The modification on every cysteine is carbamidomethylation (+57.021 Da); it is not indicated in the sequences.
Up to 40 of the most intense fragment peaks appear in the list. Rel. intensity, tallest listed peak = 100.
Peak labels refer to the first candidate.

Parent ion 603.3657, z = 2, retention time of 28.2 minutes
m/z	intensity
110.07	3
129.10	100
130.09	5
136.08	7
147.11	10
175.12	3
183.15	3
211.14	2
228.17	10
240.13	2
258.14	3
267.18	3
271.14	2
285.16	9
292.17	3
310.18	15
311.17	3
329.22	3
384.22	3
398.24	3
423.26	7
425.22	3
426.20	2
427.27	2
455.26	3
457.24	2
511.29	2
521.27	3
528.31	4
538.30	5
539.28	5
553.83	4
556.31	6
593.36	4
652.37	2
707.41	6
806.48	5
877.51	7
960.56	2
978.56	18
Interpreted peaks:
| m/z | ion |
|---|---|
| 129.10 | y1-H2O+ |
| 978.56 | y9+ |
| 310.18 | y2+ |
| 228.17 | b2+ |
| 147.11 | y1+ |
| 285.16 | AVN internal |
| 877.51 | y8+ |
| 423.26 | y3+ |
| 136.08 | immonium Y |
| 707.41 | y6+ |
| 130.09 | y1-NH3+ |
| 806.48 | y7+ |
| 593.36 | y5+ |
| 553.83 | y10++ |
| 384.22 | VNGL internal |
| 398.24 | NGLI internal |
| 292.17 | y2-H2O+ |
| 329.22 | b3+ |
| 271.14 | VNG internal |
| 211.14 | b2-NH3+ |
Suggested sequence: VKTAVNGLIYK (99%)
PTMs: none; Chemical formula: C56H96N14O15; Monoisotopic mass: 1204.7180 Da; Mass error: -0.9 ppm; Intensity explained: 79%; Bonds covered: 9 of 10; Order not shown by the fragments: G7-L8

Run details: The experiment used HCD for fragmentation. Origin: chemical peptide synthesis.